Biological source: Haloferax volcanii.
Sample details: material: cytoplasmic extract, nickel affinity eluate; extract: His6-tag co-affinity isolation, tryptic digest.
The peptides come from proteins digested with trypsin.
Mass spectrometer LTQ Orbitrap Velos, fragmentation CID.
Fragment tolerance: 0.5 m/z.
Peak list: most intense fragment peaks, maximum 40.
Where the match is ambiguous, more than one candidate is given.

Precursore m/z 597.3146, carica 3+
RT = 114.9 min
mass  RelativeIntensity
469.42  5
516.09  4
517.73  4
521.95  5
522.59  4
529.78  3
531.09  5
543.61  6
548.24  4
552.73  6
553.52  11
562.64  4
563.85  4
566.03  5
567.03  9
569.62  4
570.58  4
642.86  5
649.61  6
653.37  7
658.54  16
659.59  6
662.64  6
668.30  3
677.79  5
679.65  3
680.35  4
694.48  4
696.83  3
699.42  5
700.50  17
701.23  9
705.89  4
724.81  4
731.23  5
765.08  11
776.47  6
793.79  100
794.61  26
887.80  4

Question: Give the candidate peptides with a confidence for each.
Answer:
1. GFGEDEIREVGELIVK	very high

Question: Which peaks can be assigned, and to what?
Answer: y(6) 658.54, y(12)^2 700.50, y(13)^2 +E 765.08, y(14)^2 +G 793.79, b(10)^2 567.03, y(6) iso1 659.59

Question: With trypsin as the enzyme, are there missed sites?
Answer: Missed sites: 1, after R8.

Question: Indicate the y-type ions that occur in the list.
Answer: y6, y12, y13 and y14.

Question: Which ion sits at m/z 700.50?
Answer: Assignment for m/z 700.50: y(12)^2, i.e. the last 12 residues (DEIREVGELIVK), charge 2+.